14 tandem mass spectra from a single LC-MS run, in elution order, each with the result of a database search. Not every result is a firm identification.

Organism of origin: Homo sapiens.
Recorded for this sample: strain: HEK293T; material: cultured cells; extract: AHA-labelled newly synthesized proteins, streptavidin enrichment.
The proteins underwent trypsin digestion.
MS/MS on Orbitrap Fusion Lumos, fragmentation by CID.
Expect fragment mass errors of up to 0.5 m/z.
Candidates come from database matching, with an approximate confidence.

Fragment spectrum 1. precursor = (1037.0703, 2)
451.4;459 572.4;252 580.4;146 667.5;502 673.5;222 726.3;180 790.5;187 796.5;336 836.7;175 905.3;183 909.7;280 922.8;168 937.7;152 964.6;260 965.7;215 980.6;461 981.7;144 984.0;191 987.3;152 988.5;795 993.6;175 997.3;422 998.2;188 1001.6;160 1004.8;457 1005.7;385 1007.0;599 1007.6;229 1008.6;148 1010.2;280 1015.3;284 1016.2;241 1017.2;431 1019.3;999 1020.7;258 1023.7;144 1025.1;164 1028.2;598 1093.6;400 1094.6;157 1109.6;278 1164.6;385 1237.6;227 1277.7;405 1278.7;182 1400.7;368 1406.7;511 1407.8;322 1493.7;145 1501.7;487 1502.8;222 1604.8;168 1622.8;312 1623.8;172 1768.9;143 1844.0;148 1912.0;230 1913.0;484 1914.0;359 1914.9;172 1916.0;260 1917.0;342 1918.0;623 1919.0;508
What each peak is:
451.4  y_1 +K[+304.2071]
580.4  y_2 +E
667.5  y_3 +S
796.5  y_4 +E
909.7  y_5 +L
980.6  y_6 +A
1109.6  y_7 +E
1237.6  y_8 +Q
1400.7  y_9 +Y
1501.7  y_10 +T
572.4  b_3 +[+304.2071]-PGL
673.5  b_4 +T
964.6  b_6 +YQ
1093.6  b_7 +E
1164.6  b_8 +A
1277.7  b_9 +L
1406.7  b_10 +E
1493.7  b_11 +S
1622.8  b_12 +E
1604.8  b_12-H2O
1028.2  parent-H2O++
981.7  y_6 M+1
1094.6  b_7 M+1
1278.7  b_9 M+1
1407.8  b_10 M+1
1502.8  y_10 M+1
1623.8  b_12 M+1
Peptide call: [+304.2071]-PGLTYQEALESEK[+304.2071]
Match confidence: secure, 99%
Explained intensity: 43%
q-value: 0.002
From protein: Bromodomain adjacent to zinc finger domain protein 1A (BAZ1A, Q9NRL2)
Order not fixed by the main ion series: P1-L3

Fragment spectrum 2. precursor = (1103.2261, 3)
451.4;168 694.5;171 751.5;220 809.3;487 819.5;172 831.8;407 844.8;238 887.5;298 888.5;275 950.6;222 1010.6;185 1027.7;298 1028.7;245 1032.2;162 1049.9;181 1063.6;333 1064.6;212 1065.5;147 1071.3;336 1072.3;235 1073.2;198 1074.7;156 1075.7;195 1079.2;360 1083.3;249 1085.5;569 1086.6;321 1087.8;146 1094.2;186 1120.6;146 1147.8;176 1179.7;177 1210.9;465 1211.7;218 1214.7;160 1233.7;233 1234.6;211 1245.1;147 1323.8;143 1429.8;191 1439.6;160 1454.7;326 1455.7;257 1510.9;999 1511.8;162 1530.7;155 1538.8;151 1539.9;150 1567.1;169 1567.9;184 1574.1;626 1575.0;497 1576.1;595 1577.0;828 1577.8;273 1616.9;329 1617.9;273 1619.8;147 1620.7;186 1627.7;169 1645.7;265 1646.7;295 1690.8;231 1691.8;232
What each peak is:
887.5  y_7
1616.9  y_11
809.3  y_11++
844.8  y_12++ +A
1094.2  y_16++
1245.1  y_19++ +MLG
819.5  b_4
950.6  b_5 +M
1063.6  b_6 +L
1120.6  b_7 +G
1233.7  b_8 +L
1619.8  b_11 +QEE
1690.8  b_12 +A
1210.9  b_16++
1323.8  b_18++ +PE
1567.1  b_22++
1064.6  b_6 M+1
1234.6  b_8 M+1
1617.9  y_11 M+1
1691.8  b_12 M+1
Peptide call: [+304.2071]-QQEEMLGLQEEAPAEK[+304.2071]PEEEDLR isolated at M+1
Match confidence: uncertain, 50%
Could also be: [+304.2071]-QQEEMLGLQ[+0.9840]EEAPAEK[+304.2071]PEEEDLR (uncertain, 40%)
From protein: Zinc finger protein ZPR1 (ZPR1, O75312)

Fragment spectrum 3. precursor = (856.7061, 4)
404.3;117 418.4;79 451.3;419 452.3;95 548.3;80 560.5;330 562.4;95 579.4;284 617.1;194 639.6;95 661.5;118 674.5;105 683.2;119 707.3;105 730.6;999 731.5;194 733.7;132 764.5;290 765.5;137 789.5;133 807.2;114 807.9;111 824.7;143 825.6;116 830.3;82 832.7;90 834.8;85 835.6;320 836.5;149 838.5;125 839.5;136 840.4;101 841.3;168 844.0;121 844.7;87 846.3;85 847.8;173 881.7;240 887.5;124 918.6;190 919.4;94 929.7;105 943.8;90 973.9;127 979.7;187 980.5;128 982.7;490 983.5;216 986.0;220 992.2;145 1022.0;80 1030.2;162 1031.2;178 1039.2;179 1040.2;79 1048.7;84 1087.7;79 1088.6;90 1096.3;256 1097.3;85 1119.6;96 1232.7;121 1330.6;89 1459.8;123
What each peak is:
451.3  y_1 +K[+304.2071]
579.4  y_2 +Q
707.3  y_3 +Q
764.5  y_4 +G
835.6  y_5 +A
418.4  y_5++
639.6  y_10++
683.2  y_11++ +S
733.7  y_12++ +T
918.6  y_15++ +QNQ
982.7  y_16++ +Q
1039.2  y_17++ +I
1096.3  y_18++ +N
404.3  b_1 +[+304.2071]-V
548.3  b_3 +SG
661.5  b_4 +L
789.5  b_5 +Q
1048.7  b_8 +GSD
1119.6  b_9 +A
560.5  b_9++
1232.7  b_10 +L
1459.8  b_12 +NI
730.6  b_12++
979.7  b_16++
562.4  y_2-NH3
1030.2  b_17++ or y_17-H2O++
452.3  y_1 M+1
765.5  y_4 M+1
836.5  y_5 M+1
Peptide call: [+304.2071]-VSGLQGSDALNIQQNQTSGGSLQAGQQK[+304.2071] isolated at M+1
Match confidence: uncertain, 50%
Could also be: [+304.2071]-VSGLQGSDALNIQQNQTSGGSLQ[+0.9840]AGQQK[+304.2071] (outside chance, 10%); [+304.2071]-VSGLQGSDALN[+0.9840]IQQNQTSGGSLQAGQQK[+304.2071] (outside chance, 5%); [+304.2071]-VSGLQGSDALNIQ[+0.9840]QNQTSGGSLQAGQQK[+304.2071] (outside chance, 5%)

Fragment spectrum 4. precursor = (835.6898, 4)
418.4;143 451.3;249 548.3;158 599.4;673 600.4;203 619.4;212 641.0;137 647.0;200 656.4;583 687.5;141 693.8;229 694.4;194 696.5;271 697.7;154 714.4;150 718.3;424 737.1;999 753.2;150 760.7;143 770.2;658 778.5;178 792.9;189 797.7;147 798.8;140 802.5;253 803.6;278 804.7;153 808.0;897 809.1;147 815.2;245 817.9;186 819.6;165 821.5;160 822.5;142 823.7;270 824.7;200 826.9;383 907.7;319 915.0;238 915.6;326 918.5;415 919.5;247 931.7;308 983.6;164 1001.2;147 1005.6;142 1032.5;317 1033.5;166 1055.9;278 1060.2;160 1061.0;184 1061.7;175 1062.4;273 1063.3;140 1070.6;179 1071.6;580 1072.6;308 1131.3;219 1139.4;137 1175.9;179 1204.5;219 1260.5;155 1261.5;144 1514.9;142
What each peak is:
548.3  y_5
619.4  y_6 +A
821.5  y_8 +SD
918.5  y_9 +P
1032.5  y_10 +N
1131.3  y_11 +V
1260.5  y_12 +E
687.5  y_13++ +L
641.0  b_6++
983.6  b_12++
656.4  b_12+++
737.1  b_14+++ +LE
770.2  b_15+++ +V
808.0  b_16+++ +N
907.7  b_19+++ +PSD
1055.9  b_24+++
1071.6  y_20-H2O++
919.5  y_9 M+1
1033.5  y_10 M+1
1261.5  y_12 M+1
Peptide call: [+304.2071]-K[+304.2071]IEISTIASNYHLEVNPSDAGNSDR isolated at M+1
Match confidence: favoured, 70%
Could also be: [+304.2071]-K[+304.2071]IEISTIASN[+0.9840]YHLEVNPSDAGNSDR (outside chance, 10%); [+304.2071]-K[+304.2071]IEISTIASNYHLEVN[+0.9840]PSDAGNSDR (outside chance, 5%)
From protein: Replication factor C subunit 3 (RFC3, P40938)

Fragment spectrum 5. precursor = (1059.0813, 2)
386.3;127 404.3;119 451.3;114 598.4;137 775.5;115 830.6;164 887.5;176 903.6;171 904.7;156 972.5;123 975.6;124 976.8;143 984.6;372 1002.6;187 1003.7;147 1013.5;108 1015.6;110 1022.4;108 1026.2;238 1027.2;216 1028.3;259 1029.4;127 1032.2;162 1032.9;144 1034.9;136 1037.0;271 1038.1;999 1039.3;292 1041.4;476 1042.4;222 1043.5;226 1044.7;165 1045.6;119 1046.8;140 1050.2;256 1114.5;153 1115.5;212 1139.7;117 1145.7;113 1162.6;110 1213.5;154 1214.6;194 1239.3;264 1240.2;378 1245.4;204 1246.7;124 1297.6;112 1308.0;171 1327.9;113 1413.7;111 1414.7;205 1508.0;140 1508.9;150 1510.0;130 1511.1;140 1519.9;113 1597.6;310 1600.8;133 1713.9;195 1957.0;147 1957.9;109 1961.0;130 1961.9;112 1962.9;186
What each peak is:
386.3  y_4
598.4  y_6 +PD
972.5  y_10
1043.5  y_11 +A
1114.5  y_12 +A
1213.5  y_13 +V
1413.7  y_15 +AE
404.3  b_1 +[+304.2071]-V
903.6  b_6
1002.6  b_7 +V
984.6  b_7-H2O
1003.7  b_7 M+1
1044.7  y_11 M+1
Peptide call: [+304.2071]-VLSVAEVAATTATPDGGPR isolated at M+1
Match confidence: secure, 99%
Explained intensity: 18%
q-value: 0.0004
From protein: N-alpha-acetyltransferase 30 (NAA30, Q147X3)
Order not fixed by the main ion series: L2-V4, A5-E6, T10-T13, P14-D15, G16-R19

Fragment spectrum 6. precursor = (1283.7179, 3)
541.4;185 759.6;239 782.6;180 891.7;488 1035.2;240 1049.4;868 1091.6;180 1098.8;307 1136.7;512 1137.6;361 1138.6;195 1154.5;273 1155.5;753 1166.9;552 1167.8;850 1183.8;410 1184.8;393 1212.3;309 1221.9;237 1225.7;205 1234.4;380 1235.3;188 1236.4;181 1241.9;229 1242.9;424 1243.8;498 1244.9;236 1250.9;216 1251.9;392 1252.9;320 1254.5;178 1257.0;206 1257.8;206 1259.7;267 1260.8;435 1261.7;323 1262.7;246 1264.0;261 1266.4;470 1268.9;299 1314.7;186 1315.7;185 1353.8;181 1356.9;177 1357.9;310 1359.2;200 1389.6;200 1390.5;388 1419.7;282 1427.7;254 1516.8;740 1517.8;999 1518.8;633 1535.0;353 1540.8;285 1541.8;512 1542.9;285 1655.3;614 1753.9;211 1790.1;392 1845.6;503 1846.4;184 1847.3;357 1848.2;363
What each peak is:
541.4  y_5
1136.7  y_7 +YK[+304.2071]
1251.9  y_8 +D
1516.8  y_11 +PPA
1154.5  y_15++
1212.3  y_16++ +N[+0.9840]
1268.9  y_17++ +L
1353.8  y_19++ +VA
1098.8  y_24+++
782.6  b_4
1242.9  b_8
1541.8  b_11 +ALN[+0.9840]
1753.9  b_13 +PD
1655.3  b_21++
1259.7  y_17-H2O++
1225.7  b_8-NH3 or b_25+++
1419.7  y_10 or y_20++
1137.6  y_7 M+1
1252.9  y_8 M+1
1542.9  b_11 M+1
Peptide call: [+304.2071]-HNLITEMVALN[+0.9840]PDFK[+304.2071]PPADYK[+304.2071]PPATR
Match confidence: outside chance, 35%
Could also be: [+304.2071]-HNLITEMVALNPDFK[+304.2071]PPADYK[+304.2071]PPATR isolated at M+1 (outside chance, 20%)

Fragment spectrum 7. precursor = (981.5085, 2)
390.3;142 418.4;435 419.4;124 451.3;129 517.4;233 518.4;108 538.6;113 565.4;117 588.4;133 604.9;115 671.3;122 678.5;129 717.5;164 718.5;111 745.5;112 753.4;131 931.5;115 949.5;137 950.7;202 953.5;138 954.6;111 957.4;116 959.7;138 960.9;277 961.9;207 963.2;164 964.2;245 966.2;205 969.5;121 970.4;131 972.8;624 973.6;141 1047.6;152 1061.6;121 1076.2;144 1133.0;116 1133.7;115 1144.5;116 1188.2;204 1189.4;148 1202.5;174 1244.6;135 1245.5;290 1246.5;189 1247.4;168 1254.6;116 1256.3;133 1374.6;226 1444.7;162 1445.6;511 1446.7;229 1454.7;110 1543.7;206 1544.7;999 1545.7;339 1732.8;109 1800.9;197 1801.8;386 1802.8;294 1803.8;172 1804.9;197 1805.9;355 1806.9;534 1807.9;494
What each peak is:
1144.5  y_9
1245.5  y_10 +T
1374.6  y_11 +E
1445.6  y_12 +A
1544.7  y_13 +V
418.4  b_1 +[+304.2071]-I
517.4  b_2 +V
588.4  b_3 +A
717.5  b_4 +E
949.5  b_6 +TM
1454.7  b_10
931.5  b_6-H2O
1047.6  b_7-NH3
390.3  a_1
972.8  parent-H2O++
419.4  b_1 M+1
518.4  b_2 M+1
1246.5  y_10 M+1
1446.7  y_12 M+1
1545.7  y_13 M+1
Peptide call: [+304.2071]-IVAETMN[+0.9840]NYLFGER
Match confidence: outside chance, 30%
Could also be: [+304.2071]-IVAETMNN[+0.9840]YLFGER (outside chance, 25%)

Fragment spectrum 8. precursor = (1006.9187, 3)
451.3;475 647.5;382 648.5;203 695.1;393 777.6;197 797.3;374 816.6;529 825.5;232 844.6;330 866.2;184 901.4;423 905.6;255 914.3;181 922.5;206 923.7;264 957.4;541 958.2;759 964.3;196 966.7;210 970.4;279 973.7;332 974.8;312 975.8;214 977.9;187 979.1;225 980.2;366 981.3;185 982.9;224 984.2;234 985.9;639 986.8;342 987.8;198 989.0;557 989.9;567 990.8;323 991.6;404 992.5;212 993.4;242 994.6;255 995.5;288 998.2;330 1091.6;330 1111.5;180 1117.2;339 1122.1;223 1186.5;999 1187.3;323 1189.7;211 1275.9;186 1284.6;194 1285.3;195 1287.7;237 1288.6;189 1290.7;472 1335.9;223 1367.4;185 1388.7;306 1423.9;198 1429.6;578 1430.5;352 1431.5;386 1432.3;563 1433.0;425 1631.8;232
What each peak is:
451.3  y_1 +K[+304.2071]
647.5  y_3 +PV
866.2  y_9++
923.7  y_10++ +D
980.2  y_11++ +L
922.5  b_5
1287.7  b_8 +HLD
970.4  b_13++
1284.6  b_16++ +K[+304.2071]PV
905.6  b_5-NH3
1186.5  b_14++ or y_14++
648.5  y_3 M+1
1288.6  b_8 M+1
Peptide call: [+304.2071]-NLNYLHLDYNFNLK[+304.2071]PVK[+304.2071] isolated at M+1
Match confidence: uncertain, 55%
Could also be: [+304.2071]-NLNYLHLDYNFN[+0.9840]LK[+304.2071]PVK[+304.2071] (outside chance, 15%); [+304.2071]-NLNYLHLDYN[+0.9840]FNLK[+304.2071]PVK[+304.2071] (outside chance, 5%)

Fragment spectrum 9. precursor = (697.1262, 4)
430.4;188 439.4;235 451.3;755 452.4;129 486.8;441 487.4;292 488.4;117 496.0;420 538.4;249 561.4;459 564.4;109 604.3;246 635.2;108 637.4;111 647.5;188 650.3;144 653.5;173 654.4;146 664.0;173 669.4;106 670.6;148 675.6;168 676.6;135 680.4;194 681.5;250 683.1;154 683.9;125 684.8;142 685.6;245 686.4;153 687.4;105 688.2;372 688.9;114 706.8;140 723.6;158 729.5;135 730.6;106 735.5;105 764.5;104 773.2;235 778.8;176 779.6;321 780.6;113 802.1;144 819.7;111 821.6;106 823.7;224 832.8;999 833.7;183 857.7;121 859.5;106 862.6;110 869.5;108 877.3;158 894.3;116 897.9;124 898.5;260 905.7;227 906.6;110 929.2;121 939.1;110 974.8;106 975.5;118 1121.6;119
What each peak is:
451.3  y_1 +K[+304.2071]
538.4  y_2 +S
653.5  y_3 +D
670.6  y_9++
832.8  y_12++ +PQV
647.5  b_3 +[+304.2071]-DVQ
496.0  b_6++ +ETL
1121.6  b_7 +M
561.4  b_7++
723.6  b_10++ +PQV
859.5  b_5-H2O
452.4  y_1 M+1
Peptide call: [+304.2071]-DVQETLMPQVLTTLEEDSK[+304.2071] isolated at M+1
Match confidence: probable, 90%
Explained intensity: 31%
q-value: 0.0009
From protein: Dynein axonemal assembly factor 5 (DNAAF5, Q86Y56)
Order not fixed by the main ion series: D1-Q3, E4-L6, P8-V10, L11-E16

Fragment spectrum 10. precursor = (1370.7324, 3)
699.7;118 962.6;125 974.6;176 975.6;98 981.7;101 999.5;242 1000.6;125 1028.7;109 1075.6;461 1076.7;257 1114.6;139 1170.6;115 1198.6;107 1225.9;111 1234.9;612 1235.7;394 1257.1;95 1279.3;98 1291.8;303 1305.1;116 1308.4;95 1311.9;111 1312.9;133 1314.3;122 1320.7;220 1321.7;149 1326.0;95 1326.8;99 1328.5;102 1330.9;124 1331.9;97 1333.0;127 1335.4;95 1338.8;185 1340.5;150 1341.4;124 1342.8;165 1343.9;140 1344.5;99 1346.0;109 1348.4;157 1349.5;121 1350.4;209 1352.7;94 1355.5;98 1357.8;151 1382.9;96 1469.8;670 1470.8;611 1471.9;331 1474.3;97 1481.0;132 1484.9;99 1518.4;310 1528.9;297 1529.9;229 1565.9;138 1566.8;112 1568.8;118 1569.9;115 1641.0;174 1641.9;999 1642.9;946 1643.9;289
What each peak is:
974.6  y_9
1170.6  y_11 +PV
1469.8  y_14 +TPT
1568.8  y_15 +V
1234.9  y_24++
1075.6  b_8
1528.9  b_13
1641.9  b_14 +L
1320.7  b_24++
975.6  y_9 M+1
1076.7  b_8 M+1
1470.8  y_14 M+1
1529.9  b_13 M+1
1569.9  y_15 M+1
1642.9  b_14 M+1
Peptide call: [+304.2071]-AMQAAGQIPATALLPTM[+15.9949]TPDGLAVTPTPVPVVGSQMTR isolated at M+1
Match confidence: uncertain, 40%

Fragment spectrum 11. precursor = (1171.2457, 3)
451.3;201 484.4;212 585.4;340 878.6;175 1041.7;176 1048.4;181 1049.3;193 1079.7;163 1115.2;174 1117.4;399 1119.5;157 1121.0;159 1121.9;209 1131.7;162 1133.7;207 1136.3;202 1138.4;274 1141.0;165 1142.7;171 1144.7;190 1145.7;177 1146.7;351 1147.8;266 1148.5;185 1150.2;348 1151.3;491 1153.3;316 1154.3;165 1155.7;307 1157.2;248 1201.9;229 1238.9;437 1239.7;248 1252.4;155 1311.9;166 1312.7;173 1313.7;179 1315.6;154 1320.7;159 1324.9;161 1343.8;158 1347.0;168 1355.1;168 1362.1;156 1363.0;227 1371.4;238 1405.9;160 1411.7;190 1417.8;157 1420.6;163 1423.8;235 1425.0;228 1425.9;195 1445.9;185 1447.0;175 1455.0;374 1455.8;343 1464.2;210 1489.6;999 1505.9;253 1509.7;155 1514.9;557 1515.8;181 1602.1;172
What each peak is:
484.4  y_4
585.4  y_5 +T
1312.7  y_11
1411.7  y_12 +V
878.6  b_5
1238.9  b_19++
1320.7  b_20++ +Y
1371.4  b_21++ +T
1464.2  b_23++ +SV
1514.9  b_24++ +T
1362.1  b_21-H2O++
1405.9  b_22-H2O++
1505.9  b_24-H2O++
1313.7  y_11 M+1
Peptide call: [+304.2071]-NQAFIEMNTEEAAN[+0.9840]TMVNYYTSVTPVLR
Match confidence: outside chance, 35%
Could also be: [+304.2071]-NQAFIEMN[+0.9840]TEEAANTMVNYYTSVTPVLR (outside chance, 20%); [+304.2071]-NQAFIEMNTEEAANTMVN[+0.9840]YYTSVTPVLR (outside chance, 5%)

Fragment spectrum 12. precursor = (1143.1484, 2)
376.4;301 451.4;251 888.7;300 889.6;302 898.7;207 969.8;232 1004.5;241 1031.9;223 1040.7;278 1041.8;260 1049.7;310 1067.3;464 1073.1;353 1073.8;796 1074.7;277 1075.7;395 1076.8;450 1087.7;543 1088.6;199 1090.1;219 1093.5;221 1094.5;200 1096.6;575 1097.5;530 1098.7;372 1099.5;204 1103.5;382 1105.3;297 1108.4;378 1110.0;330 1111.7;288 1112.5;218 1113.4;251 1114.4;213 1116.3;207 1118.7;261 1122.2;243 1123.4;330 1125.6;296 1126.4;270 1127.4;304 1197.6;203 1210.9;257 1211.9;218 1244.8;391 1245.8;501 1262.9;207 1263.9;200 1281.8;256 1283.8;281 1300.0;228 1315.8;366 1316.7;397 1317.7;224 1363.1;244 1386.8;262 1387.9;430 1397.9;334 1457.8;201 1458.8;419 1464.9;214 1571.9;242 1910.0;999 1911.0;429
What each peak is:
888.7  y_8
1244.8  y_12
1315.8  y_13 +A
1386.8  y_14 +A
1457.8  y_15 +A
376.4  b_1 +[+304.2071]-A
898.7  b_7
969.8  b_8 +A
1040.7  b_9 +A
1210.9  b_11 +GL
1281.8  b_12 +A
1211.9  b_11 M+1
Peptide call: [+304.2071]-APGALLAAAGLADAATEIVER isolated at M+1
Match confidence: probable, 90%
Explained intensity: 16%
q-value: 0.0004
From protein: Vacuolar protein sorting-associated protein 51 homolog (VPS51, Q9UID3)
Order not fixed by the main ion series: P2-L6, G10-L11, A14-R21

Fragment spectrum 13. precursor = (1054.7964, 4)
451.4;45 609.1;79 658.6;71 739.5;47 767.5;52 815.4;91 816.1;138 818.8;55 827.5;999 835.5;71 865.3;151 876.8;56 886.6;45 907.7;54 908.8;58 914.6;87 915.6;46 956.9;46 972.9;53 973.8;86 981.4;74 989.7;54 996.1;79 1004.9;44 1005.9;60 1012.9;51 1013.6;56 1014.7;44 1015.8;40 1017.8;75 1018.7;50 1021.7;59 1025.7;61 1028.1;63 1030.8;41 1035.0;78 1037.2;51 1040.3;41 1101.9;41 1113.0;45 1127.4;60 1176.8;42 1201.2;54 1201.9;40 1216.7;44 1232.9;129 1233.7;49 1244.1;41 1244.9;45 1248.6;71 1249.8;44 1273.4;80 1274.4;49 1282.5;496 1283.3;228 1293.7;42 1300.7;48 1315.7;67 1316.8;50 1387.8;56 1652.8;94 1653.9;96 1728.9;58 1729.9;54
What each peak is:
827.5  y_15++
1201.2  y_22++
989.7  b_8
1216.7  b_10 +QV
1315.7  b_11 +V
815.4  b_13++ +QW
1728.9  b_14 +V
865.3  b_14++
1232.9  b_21++
1282.5  b_22++ +V
1273.4  b_22-H2O++
1316.8  b_11 M+1
1729.9  b_14 M+1
Peptide call: [+304.2071]-GSTPEAAAQVVQWVSFADSDIVPPASTWVFPTLGIMH
Match confidence: probable, 90%
Explained intensity: 43%
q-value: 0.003
From protein: Elongation factor 1-gamma (EEF1G, P26641)
Order not fixed by the main ion series: G1-A8, Q9-V10, Q12-W13, F16-I21, P23-H37

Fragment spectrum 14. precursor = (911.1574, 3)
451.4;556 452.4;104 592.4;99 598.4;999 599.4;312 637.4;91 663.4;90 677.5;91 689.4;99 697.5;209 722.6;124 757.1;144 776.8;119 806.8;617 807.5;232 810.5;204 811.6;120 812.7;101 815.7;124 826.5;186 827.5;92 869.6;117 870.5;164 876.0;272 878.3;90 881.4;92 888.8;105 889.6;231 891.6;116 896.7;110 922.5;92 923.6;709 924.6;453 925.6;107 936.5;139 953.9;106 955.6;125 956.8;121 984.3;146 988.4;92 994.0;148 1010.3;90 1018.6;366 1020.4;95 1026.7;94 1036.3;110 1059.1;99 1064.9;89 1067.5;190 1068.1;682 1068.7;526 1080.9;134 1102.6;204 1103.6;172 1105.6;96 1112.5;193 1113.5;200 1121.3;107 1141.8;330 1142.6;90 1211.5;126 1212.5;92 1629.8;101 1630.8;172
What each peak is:
451.4  y_1 +K[+304.2071]
598.4  y_2 +F
697.5  y_3 +V
826.5  y_4 +E
955.6  y_5 +E
1102.6  y_6 +F
592.4  b_3 +[+304.2071]-TSV
663.4  b_4 +A
810.5  b_5 +F
923.6  b_6 +L
722.6  b_10++
1629.8  b_12 +SV
815.7  b_12++
1067.5  b_16++
757.1  b_11-H2O++
806.8  b_12-H2O++
452.4  y_1 M+1
599.4  y_2 M+1
811.6  b_5 M+1
827.5  y_4 M+1
924.6  b_6 M+1
1103.6  y_6 M+1
Peptide call: [+304.2071]-TSVAFLPYMESVFEEVFK[+304.2071]
Match confidence: secure, 99%
Explained intensity: 47%
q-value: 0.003
From protein: Importin-4 (IPO4, Q8TEX9)
Order not fixed by the main ion series: T1-V3, P7-E10, S11-V12